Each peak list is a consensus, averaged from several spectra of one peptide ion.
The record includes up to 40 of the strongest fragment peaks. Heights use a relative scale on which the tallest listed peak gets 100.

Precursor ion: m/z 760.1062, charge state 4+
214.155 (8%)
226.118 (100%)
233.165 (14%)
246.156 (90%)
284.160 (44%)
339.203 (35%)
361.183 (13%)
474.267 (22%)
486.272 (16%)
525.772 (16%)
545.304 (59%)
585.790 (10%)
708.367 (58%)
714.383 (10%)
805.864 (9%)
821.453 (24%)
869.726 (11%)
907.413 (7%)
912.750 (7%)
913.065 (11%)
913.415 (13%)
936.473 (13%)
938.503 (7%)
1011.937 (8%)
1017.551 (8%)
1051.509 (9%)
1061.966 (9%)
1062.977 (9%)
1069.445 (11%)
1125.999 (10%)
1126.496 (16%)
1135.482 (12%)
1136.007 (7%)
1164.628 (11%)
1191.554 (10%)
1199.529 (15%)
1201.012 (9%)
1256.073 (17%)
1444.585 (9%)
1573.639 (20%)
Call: TTVPQIFIDAQHIGGC(+305.07)DDLYALDAR 0.99
Elemental formula: C130H201N35O45S2
Calculated mass: 3036.3957 Da
Species: Escherichia coli
Annotation:
| m/z | ion |
|---|---|
| 246.156 | y2 |
| 361.183 | y3 |
| 474.267 | y4 |
| 545.304 | y5 |
| 708.367 | y6 |
| 821.453 | y7 |
| 936.473 | y8 |
| 1051.509 | y9 |
| 1573.639 | y12 |
| 1011.937 | y16^2 |
| 1069.445 | y17^2 |
| 1125.999 | y18^2 |
| 1199.529 | y19^2 |
| 1256.073 | y20^2 |
| 912.750 | y22^3 |
| 284.160 | b3-18 |
| 226.118 | internal PQ |
| 339.203 | internal PQI |
| 486.272 | internal PQIF |
| 714.383 | internal PQIFID |
| 1126.496 | y18^2+i |

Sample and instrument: The sample was sourced from Escherichia coli. Frag. method: HCD.